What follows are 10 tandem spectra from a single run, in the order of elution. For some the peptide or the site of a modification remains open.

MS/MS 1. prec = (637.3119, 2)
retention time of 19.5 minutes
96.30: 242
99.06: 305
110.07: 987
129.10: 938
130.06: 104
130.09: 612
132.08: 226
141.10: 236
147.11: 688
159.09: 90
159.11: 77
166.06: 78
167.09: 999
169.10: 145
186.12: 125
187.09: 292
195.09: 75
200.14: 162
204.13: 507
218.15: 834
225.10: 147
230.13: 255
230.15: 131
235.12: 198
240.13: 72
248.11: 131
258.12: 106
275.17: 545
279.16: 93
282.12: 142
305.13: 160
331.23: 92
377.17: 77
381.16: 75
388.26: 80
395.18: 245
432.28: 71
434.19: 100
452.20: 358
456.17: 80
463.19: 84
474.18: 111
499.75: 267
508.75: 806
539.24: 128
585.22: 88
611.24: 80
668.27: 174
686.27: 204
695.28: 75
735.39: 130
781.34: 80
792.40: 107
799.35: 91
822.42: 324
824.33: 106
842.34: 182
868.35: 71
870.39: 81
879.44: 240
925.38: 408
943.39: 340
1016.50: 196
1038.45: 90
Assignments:
| m/z | ion |
|---|---|
| 147.11 | y(1) +K |
| 218.15 | y(2) +A |
| 331.23 | y(3) +I |
| 432.28 | y(4) +T |
| 735.39 | y(7) +SSE |
| 822.42 | y(8) +S |
| 1016.50 | y(9) +H[+57.0215] |
| 508.75 | y(9)++ |
| 258.12 | b(2) +AW |
| 452.20 | b(3) +H[+57.0215] |
| 539.24 | b(4) +S |
| 842.34 | b(7) +SSE |
| 943.39 | b(8) +T |
| 129.10 | y(1)-H2O |
| 130.09 | y(1)-NH3 |
| 200.14 | y(2)-H2O |
| 499.75 | y(9)-H2O++ |
| 434.19 | b(3)-H2O |
| 695.28 | b(6)-H2O |
| 824.33 | b(7)-H2O |
| 925.38 | b(8)-H2O |
| 463.19 | b(8)-H2O++ |
| 230.13 | a(2) |
| 282.12 | H[+57.0215]S internal |
| 381.16 | WH[+57.0215] internal |
| 110.07 | imm H |
| 159.09 | imm W |
Best hit: AWH[+57.0215]SSSETIAK
How sure: 75%
Other candidates: other - 25%

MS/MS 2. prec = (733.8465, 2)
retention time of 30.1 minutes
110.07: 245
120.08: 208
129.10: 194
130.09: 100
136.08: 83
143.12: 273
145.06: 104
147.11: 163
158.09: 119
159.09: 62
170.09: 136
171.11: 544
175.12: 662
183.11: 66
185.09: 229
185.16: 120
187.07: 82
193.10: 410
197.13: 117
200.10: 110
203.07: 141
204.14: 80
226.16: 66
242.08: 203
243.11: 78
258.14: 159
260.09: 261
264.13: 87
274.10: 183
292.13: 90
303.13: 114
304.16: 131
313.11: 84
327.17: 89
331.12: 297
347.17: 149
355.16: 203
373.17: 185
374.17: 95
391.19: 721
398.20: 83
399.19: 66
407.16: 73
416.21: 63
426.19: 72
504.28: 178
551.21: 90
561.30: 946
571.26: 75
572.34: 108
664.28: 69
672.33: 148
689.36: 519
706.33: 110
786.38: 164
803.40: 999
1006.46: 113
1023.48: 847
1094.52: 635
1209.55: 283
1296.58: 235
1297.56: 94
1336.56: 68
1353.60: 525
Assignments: none made
Best hit: unidentified

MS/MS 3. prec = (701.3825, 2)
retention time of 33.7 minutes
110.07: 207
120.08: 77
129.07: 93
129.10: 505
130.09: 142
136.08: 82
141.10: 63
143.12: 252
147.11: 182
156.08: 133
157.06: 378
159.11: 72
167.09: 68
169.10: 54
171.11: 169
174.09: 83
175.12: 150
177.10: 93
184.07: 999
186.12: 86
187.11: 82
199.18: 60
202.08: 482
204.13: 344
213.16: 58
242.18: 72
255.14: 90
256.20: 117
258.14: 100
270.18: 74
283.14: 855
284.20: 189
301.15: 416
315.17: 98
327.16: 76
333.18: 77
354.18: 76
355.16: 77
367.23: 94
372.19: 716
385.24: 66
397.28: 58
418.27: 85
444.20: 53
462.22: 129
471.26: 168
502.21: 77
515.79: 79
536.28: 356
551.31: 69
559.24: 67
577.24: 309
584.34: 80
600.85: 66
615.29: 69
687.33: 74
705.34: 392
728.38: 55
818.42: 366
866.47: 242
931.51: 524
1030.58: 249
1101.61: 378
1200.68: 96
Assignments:
| m/z | ion |
|---|---|
| 147.11 | y(1) +K |
| 204.13 | y(2) +G |
| 333.18 | y(3) +E |
| 462.22 | y(4) +E |
| 577.24 | y(5) +D |
| 705.34 | y(6) +K |
| 818.42 | y(7) +I |
| 931.51 | y(8) +L |
| 1030.58 | y(9) +V |
| 515.79 | y(9)++ |
| 1101.61 | y(10) +A |
| 551.31 | y(10)++ |
| 1200.68 | y(11) +V |
| 600.85 | y(11)++ |
| 202.08 | b(2) +[+57.0215]-GS |
| 301.15 | b(3) +V |
| 372.19 | b(4) +A |
| 471.26 | b(5) +V |
| 584.34 | b(6) +L |
| 129.10 | y(1)-H2O |
| 130.09 | y(1)-NH3 |
| 186.12 | y(2)-H2O |
| 187.11 | y(2)-NH3 |
| 315.17 | y(3)-H2O |
| 444.20 | y(4)-H2O |
| 559.24 | y(5)-H2O |
| 687.33 | y(6)-H2O |
| 184.07 | b(2)-H2O |
| 283.14 | b(3)-H2O |
| 354.18 | b(4)-H2O |
| 174.09 | a(2) |
| 143.12 | VA-CO internal |
| 171.11 | VA internal |
| 213.16 | VL internal |
| 242.18 | IK internal |
| 258.14 | SVA internal |
| 270.18 | VAV internal |
| 284.20 | AVL internal |
| 397.28 | AVLI internal |
| 502.21 | KDEE internal |
Best hit: [+57.0215]-GSVAVLIKDEEGK
How sure: 75%
Other candidates: other - 25%

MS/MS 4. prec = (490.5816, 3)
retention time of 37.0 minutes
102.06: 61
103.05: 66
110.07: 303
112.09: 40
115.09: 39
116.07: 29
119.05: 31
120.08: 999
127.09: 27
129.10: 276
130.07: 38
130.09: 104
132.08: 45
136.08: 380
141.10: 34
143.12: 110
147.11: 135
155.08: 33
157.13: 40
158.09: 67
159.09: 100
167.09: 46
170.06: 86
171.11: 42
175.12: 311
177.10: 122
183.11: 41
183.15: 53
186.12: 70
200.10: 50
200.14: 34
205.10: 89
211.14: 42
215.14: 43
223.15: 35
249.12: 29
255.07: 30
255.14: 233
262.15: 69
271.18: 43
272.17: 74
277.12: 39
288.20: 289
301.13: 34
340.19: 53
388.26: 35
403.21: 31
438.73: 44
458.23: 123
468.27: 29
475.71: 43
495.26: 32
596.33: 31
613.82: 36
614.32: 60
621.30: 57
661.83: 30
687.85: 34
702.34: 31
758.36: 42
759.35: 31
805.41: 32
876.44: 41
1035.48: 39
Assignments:
| m/z | ion |
|---|---|
| 175.12 | y(1) +R |
| 288.20 | y(2) +L |
| 805.41 | y(6) |
| 403.21 | y(6)++ |
| 876.44 | y(7) +A |
| 438.73 | y(7)++ |
| 495.26 | y(8)++ +L |
| 661.83 | y(11)++ +GFE |
| 205.10 | b(2) +FG |
| 158.09 | y(1)-NH3 |
| 271.18 | y(2)-NH3 |
| 177.10 | a(2) |
| 249.12 | FE-CO internal |
| 277.12 | FE internal |
| 102.06 | imm E |
| 110.07 | imm H |
| 112.09 | imm R-NH3 |
| 120.08 | imm F |
Best hit: FGFELAAH[+57.0215]HDLR
How sure: 35%
Other candidates: FGFELAAHH[+57.0215]DLR - 35%; other - 30%
The doubt is over which residue is modified.

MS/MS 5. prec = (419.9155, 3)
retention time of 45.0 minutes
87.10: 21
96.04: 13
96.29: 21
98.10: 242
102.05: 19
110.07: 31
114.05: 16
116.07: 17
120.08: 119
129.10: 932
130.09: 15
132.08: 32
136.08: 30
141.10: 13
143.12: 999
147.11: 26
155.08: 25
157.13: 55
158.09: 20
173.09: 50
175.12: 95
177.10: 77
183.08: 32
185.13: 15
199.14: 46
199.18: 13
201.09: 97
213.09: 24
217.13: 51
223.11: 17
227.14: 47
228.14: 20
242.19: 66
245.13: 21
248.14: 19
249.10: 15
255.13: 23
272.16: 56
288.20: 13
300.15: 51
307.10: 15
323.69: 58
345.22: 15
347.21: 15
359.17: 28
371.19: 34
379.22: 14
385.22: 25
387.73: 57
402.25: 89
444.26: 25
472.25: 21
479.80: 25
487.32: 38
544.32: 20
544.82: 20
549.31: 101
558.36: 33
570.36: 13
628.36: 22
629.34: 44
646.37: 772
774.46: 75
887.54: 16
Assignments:
| m/z | ion |
|---|---|
| 175.12 | y(1) +R |
| 288.20 | y(2) +I |
| 345.22 | y(3) +G |
| 402.25 | y(4) +G |
| 549.31 | y(5) +F |
| 646.37 | y(6) +P |
| 323.69 | y(6)++ |
| 774.46 | y(7) +K |
| 387.73 | y(7)++ |
| 887.54 | y(8) +L |
| 479.80 | y(9)++ +A |
| 544.32 | y(10)++ +E |
| 300.15 | b(2) +[+57.0215]-IE |
| 371.19 | b(3) +A |
| 158.09 | y(1)-NH3 |
| 385.22 | y(4)-NH3 |
| 629.34 | y(6)-NH3 |
| 379.22 | y(7)-NH3++ |
| 143.12 | a(1) |
| 272.16 | a(2) |
| 157.13 | AL-CO internal |
| 173.09 | EA-CO internal |
| 183.08 | EA-H2O internal |
| 185.13 | AL internal |
| 201.09 | EA internal |
| 217.13 | PF-CO internal |
| 228.14 | GGI internal |
| 242.19 | LK internal |
| 245.13 | PF internal |
| 359.17 | PFGG internal |
| 472.25 | PFGGI internal |
| 102.05 | imm E |
| 120.08 | imm F |
| 544.82 | y(10)++ M+1 |
Best hit: [+57.0215]-IEALKPFGGIR
How sure: 90%
Other candidates: none close
Monoisotopic mass: 1256.7241 Da; Cleavages seen: 10 of 10; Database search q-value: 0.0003; Source protein: Xaa-Pro dipeptidase (pepQ, Q8X8I1); Order not shown by the fragments: none

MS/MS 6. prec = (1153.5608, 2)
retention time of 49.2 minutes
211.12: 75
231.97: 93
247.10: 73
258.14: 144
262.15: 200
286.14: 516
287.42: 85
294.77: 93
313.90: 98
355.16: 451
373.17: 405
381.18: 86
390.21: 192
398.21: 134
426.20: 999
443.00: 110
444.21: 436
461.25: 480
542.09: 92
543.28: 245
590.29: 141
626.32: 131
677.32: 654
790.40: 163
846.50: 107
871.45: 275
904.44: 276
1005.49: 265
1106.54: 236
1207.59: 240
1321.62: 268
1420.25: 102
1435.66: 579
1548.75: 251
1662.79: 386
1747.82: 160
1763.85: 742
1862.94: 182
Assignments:
| m/z | ion |
|---|---|
| 262.15 | y(2) +SR |
| 390.21 | y(3) +Q |
| 461.25 | y(4) +A |
| 590.29 | y(5) +E |
| 677.32 | y(6) +S |
| 790.40 | y(7) +L |
| 904.44 | y(8) +N |
| 1005.49 | y(9) +T |
| 1106.54 | y(10) +T |
| 1207.59 | y(11) +T |
| 1321.62 | y(12) +N |
| 1435.66 | y(13) +N |
| 1548.75 | y(14) +L |
| 1662.79 | y(15) +N |
| 1763.85 | y(16) +T |
| 286.14 | b(2) +[+57.0215]-LD |
| 373.17 | b(3) +S |
| 444.21 | b(4) +A |
| 543.28 | b(5) +V |
| 871.45 | b(8) +TNL |
| 355.16 | b(3)-H2O |
| 426.20 | b(4)-H2O |
| 626.32 | b(6)-H2O |
| 258.14 | a(2) |
Best hit: [+57.0215]-LDSAVTNLNNTTTNLSEAQSR
How sure: 75%
Other candidates: other - 25%

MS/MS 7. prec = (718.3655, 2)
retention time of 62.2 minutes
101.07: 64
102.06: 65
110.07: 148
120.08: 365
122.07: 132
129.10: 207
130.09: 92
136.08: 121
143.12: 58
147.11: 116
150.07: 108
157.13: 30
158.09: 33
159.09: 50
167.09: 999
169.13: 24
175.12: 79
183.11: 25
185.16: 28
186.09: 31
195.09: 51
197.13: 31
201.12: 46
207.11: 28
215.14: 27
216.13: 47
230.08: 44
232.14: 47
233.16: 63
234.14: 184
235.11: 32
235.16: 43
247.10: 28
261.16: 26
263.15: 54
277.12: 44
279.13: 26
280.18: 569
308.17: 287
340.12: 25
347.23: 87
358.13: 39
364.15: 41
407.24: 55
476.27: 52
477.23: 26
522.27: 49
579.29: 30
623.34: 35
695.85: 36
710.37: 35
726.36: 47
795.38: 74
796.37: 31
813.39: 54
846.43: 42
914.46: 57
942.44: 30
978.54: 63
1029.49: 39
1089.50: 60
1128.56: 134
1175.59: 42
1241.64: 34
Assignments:
| m/z | ion |
|---|---|
| 147.11 | y(1) +K |
| 234.14 | y(2) +S |
| 347.23 | y(3) +L |
| 476.27 | y(4) +E |
| 623.34 | y(5) +F |
| 710.37 | y(6) +S |
| 914.46 | y(8) +GF |
| 1029.49 | y(9) +D |
| 1128.56 | y(10) +V |
| 1241.64 | y(11) +I |
| 308.17 | b(2) +H[+57.0215]I |
| 407.24 | b(3) +V |
| 522.27 | b(4) +D |
| 579.29 | b(5) +G |
| 726.36 | b(6) +F |
| 813.39 | b(7) +S |
| 1089.50 | b(9) +FE |
| 129.10 | y(1)-H2O |
| 130.09 | y(1)-NH3 |
| 216.13 | y(2)-H2O |
| 795.38 | b(7)-H2O |
| 942.44 | b(8)-H2O |
| 167.09 | a(1) |
| 280.18 | a(2) |
| 183.11 | LS-H2O internal |
| 201.12 | LS internal |
| 207.11 | FS-CO internal |
| 235.11 | FS internal |
| 277.12 | FE internal |
| 364.15 | SFE internal |
| 477.23 | SFEL internal |
| 102.06 | imm E |
| 110.07 | imm H |
| 120.08 | imm F |
Best hit: H[+57.0215]IVDGFSFELSK
How sure: 50%
Other candidates: [+57.0215]-HIVDGFSFELSK - 40%
The doubt is over which residue is modified.
Source protein: Catalase HPII (katE, P21179)

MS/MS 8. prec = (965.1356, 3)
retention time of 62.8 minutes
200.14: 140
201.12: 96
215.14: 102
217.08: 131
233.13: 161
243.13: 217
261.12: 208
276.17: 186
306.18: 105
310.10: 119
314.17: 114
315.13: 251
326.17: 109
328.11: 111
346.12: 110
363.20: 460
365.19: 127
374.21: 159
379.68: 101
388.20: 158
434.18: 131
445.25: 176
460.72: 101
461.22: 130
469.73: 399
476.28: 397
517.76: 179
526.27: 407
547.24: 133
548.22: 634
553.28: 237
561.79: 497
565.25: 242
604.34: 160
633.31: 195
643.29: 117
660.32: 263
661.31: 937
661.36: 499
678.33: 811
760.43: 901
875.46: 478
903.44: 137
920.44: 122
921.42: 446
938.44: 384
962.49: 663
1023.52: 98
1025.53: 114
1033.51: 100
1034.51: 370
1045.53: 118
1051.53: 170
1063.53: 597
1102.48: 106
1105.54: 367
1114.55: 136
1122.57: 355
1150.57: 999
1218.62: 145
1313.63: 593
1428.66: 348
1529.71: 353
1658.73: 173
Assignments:
| m/z | ion |
|---|---|
| 276.17 | y(2) +TR |
| 363.20 | y(3) +S |
| 476.28 | y(4) +L |
| 604.34 | y(5) +Q |
| 661.36 | y(6) +G |
| 760.43 | y(7) +V |
| 875.46 | y(8) +D |
| 962.49 | y(9) +S |
| 1063.53 | y(10) +T |
| 1150.57 | y(11) +S |
| 1313.63 | y(12) +Y |
| 1428.66 | y(13) +D |
| 1529.71 | y(14) +T |
| 1658.73 | y(15) +E |
| 565.25 | b(4) |
| 678.33 | b(5) +I |
| 388.20 | b(6)++ +P |
| 938.44 | b(7) +Y |
| 469.73 | b(7)++ |
| 1051.53 | b(8) +I |
| 526.27 | b(8)++ |
| 1122.57 | b(9) +A |
| 561.79 | b(9)++ |
| 1045.53 | y(10)-H2O |
| 434.18 | b(3)-NH3 |
| 547.24 | b(4)-H2O |
| 548.22 | b(4)-NH3 |
| 660.32 | b(5)-H2O |
| 661.31 | b(5)-NH3 |
| 379.68 | b(6)-NH3++ |
| 920.44 | b(7)-H2O |
| 921.42 | b(7)-NH3 |
| 460.72 | b(7)-H2O++ |
| 461.22 | b(7)-NH3++ |
| 1033.51 | b(8)-H2O |
| 1034.51 | b(8)-NH3 |
| 517.76 | b(8)-NH3++ |
| 1105.54 | b(9)-NH3 |
| 553.28 | b(9)-NH3++ |
| 1218.62 | b(10)-NH3 |
| 201.12 | LS internal |
| 215.14 | IE-CO internal |
| 217.08 | TD internal |
| 233.13 | PY-CO internal |
| 243.13 | IE internal |
| 261.12 | PY internal |
| 314.17 | AIE internal |
| 328.11 | ETD-H2O internal |
| 346.12 | ETD internal |
| 374.21 | IPY internal |
| 445.25 | PYIA internal |
Best hit: QQH[+57.0215]NIPYIAIETDYSTSDVGQLSTR
How sure: 55%
Other candidates: [+57.0215]-QQHNIPYIAIETDYSTSDVGQLSTR - 10%; other - 35%
The doubt is over which residue is modified.

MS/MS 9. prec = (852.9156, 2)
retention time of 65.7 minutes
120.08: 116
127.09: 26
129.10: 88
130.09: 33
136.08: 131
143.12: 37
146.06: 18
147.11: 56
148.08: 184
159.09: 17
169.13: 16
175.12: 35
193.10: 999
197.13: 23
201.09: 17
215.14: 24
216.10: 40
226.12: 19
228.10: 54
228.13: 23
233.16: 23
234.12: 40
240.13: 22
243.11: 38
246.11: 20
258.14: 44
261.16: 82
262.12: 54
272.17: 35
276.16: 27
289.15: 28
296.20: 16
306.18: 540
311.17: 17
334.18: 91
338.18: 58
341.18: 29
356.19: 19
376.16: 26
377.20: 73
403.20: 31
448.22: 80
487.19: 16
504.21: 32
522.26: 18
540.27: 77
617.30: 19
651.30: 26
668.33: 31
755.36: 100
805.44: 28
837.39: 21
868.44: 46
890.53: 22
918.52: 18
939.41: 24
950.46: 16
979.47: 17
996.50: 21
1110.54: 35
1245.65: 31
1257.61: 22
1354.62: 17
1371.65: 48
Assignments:
| m/z | ion |
|---|---|
| 147.11 | y(1) +K |
| 276.16 | y(2) +E |
| 377.20 | y(3) +T |
| 540.27 | y(4) +Y |
| 668.33 | y(5) +Q |
| 755.36 | y(6) +S |
| 868.44 | y(7) +L |
| 996.50 | y(8) +Q |
| 1110.54 | y(9) +N |
| 1257.61 | y(10) +F |
| 1371.65 | y(11) +N |
| 334.18 | b(2) +[+57.0215]-YL |
| 448.22 | b(3) +N |
| 837.39 | b(6) +FNQ |
| 129.10 | y(1)-H2O |
| 130.09 | y(1)-NH3 |
| 258.14 | y(2)-H2O |
| 522.26 | y(4)-H2O |
| 651.30 | y(5)-NH3 |
| 979.47 | y(8)-NH3 |
| 1354.62 | y(11)-NH3 |
| 193.10 | a(1) |
| 306.18 | a(2) |
| 216.10 | SQ internal |
| 228.13 | LN internal |
| 234.12 | NF-CO internal |
| 243.11 | NQ internal |
| 262.12 | NF internal |
| 356.19 | NQL internal |
| 120.08 | imm F |
| 136.08 | imm Y |
Best hit: [+57.0215]-YLNFNQLSQYTEK
How sure: 70%
Other candidates: other - 30%

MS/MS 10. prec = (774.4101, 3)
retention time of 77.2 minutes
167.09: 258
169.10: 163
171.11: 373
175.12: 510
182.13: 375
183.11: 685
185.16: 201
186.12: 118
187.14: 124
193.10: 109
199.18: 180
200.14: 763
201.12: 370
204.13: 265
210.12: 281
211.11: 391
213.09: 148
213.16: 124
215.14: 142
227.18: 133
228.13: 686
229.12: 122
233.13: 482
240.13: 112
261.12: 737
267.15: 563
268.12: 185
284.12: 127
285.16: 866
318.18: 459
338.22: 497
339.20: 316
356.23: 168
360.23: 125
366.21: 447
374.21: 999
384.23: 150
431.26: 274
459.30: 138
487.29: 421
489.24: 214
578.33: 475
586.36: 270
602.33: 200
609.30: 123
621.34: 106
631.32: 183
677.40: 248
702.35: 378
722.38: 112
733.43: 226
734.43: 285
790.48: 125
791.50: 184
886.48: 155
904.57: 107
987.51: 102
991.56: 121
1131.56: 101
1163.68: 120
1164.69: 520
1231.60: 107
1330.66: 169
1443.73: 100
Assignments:
| m/z | ion |
|---|---|
| 175.12 | y(1) +R |
| 631.32 | y(5) |
| 702.35 | y(6) +A |
| 886.48 | y(8) +LA |
| 987.51 | y(9) +T |
| 1231.60 | y(11) +DE |
| 1330.66 | y(12) +V |
| 1443.73 | y(13) +I |
| 722.38 | y(13)++ |
| 228.13 | b(2) +[+57.0215]-VA |
| 991.56 | b(9) |
| 210.12 | b(2)-H2O |
| 200.14 | a(2) |
Best hit: [+57.0215]-VAVTELAHIVDETLAANNLDR
How sure: 30%
Other candidates: VAVTELAH[+57.0215]IVDETLAANNLDR - 10%; other - 60%
The doubt is over which residue is modified.

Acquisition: Taxon: Escherichia coli. The protein sample was treated with trypsin for digestion. Fragment spectra were generated by HCD and measured on Q Exactive.